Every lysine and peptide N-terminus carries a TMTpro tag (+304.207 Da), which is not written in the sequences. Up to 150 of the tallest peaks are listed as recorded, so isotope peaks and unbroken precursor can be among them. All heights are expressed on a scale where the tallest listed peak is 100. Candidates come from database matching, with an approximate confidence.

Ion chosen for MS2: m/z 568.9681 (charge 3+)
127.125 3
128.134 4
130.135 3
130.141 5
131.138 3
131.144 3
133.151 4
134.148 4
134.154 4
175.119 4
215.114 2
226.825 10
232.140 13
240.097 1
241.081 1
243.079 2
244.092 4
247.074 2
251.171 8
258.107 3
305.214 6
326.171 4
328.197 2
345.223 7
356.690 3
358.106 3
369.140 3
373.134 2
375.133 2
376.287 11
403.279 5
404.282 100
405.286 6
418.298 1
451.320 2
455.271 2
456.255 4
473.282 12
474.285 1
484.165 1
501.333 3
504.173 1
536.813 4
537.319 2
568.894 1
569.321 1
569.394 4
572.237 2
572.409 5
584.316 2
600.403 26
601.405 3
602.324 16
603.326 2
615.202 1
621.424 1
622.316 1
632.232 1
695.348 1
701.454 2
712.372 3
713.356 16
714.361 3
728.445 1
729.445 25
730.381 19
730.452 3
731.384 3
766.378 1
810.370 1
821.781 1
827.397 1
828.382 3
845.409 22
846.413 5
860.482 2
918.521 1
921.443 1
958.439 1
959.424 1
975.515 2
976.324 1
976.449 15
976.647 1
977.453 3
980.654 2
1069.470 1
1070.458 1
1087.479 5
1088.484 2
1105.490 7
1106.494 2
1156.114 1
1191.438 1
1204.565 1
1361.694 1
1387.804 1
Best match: VPVEMDQEQIGR 99%
Elemental formula: C66[13C]7H122N18[15N]2O24S | Theoretical neutral mass: 1703.8837 Da | Mass error: -0.7 ppm | Intensity explained: 87% | Bond coverage: 11 of 11 | Source protein: Magnesium transporter MgtE (mgtE, Q6MK67) | Position in protein: 195-206 | Taxon: Bdellovibrio bacteriovorus | Measured neutral mass: 1703.882 Da
Marked peaks: 175.119 -> y1 | 232.140 -> y2 | 345.223 -> y3 | 473.282 -> y4 | 602.324 -> y5 | 730.381 -> y6 | 845.409 -> y7 | 976.449 -> y8 | 1105.490 -> y9 | 1204.565 -> y10 | 404.282 -> b1 | 501.333 -> b2 | 600.403 -> b3 | 729.445 -> b4 | 860.482 -> b5 | 975.515 -> b6 | 215.114 -> y2-NH3 | 328.197 -> y3-NH3 | 455.271 -> y4-H2O | 456.255 -> y4-NH3 | 584.316 -> y5-H2O | 712.372 -> y6-H2O | 713.356 -> y6-NH3 | 356.690 -> y6-H2O++ | 827.397 -> y7-H2O | 828.382 -> y7-NH3 | 958.439 -> y8-H2O | 959.424 -> y8-NH3 | 1087.479 -> y9-H2O | 376.287 -> a1 | 572.409 -> a3 | 701.454 -> a4 | 240.097 -> internal QE-H2O | 244.092 -> internal DQ | 247.074 -> internal MD | 258.107 -> internal QE | 326.171 -> internal PVE | 373.134 -> internal DQE | 375.133 -> internal MDQ | 504.173 -> internal EMDQ | 572.237 -> internal PVEMD | 305.214 -> tag ion | 127.125 -> reporter | 128.134 -> reporter | 130.135 -> reporter | 130.141 -> reporter | 131.138 -> reporter | 131.144 -> reporter | 133.151 -> reporter | 134.148 -> reporter | 134.154 -> reporter | 405.286 -> b1 iso1 | 474.285 -> y4 iso1 | 601.405 -> b3 iso1 | 603.326 -> y5 iso1 | 714.361 -> y6-NH3 iso1 | 730.452 -> b4 iso1 | 731.384 -> y6 iso1 | 846.413 -> y7 iso1 | 977.453 -> y8 iso1 | 1088.484 -> y9-H2O iso1 | 1106.494 -> y9 iso1

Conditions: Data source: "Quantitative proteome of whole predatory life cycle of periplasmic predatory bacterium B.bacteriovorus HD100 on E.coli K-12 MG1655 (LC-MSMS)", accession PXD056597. Organism: Bdellovibrio bacteriovorus HD100. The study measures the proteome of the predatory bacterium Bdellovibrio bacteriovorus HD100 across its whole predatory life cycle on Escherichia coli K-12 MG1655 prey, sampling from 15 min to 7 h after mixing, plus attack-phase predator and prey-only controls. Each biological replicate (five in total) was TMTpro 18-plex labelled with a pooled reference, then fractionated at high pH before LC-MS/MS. Sample details: strain: HD100 and K-12 MG1655; material: cell pellet; genotype: wild type; medium: Ca/HEPES buffer. The sample was digested using trypsin. Mass spectrometer: Orbitrap Fusion Lumos.